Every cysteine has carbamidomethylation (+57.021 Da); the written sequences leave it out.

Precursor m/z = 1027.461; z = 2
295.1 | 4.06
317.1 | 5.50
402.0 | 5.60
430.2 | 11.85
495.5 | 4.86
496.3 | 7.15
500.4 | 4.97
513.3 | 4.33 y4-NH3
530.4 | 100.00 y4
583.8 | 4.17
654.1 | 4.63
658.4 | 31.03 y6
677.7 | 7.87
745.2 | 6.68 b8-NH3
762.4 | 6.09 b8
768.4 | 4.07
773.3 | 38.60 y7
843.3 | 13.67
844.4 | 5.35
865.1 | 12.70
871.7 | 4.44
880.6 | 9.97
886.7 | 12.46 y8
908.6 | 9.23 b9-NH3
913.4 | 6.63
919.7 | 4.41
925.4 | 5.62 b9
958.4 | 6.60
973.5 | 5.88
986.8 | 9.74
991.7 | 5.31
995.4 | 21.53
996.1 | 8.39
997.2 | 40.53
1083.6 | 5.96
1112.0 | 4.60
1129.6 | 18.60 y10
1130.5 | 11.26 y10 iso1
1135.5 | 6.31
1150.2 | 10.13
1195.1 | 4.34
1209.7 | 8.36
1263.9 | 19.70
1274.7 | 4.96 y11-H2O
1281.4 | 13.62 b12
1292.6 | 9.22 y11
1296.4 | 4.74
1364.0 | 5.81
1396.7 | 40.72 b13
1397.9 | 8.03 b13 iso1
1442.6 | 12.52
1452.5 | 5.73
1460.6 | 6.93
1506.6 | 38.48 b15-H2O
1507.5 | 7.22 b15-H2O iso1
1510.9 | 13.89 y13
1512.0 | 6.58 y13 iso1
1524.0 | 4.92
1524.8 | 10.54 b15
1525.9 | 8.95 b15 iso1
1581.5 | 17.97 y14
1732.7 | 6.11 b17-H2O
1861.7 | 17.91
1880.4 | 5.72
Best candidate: (ac)-SGKGTAM(ox)AYDQIDGAPEER, likely, 80%
Observed mass: 2052.907 Da

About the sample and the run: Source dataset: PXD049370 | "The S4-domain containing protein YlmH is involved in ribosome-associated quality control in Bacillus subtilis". The biological source of the sample is Bacillus subtilis subsp. subtilis str. 168. Conditions of this sample: strain: 168; material: cells; medium: LB; extract: anti-FLAG affinity pull-down, in-gel tryptic digest. The protease used was trypsin. Analysis was carried out on Q Exactive Plus. Expect fragment mass errors of up to 0.5 m/z.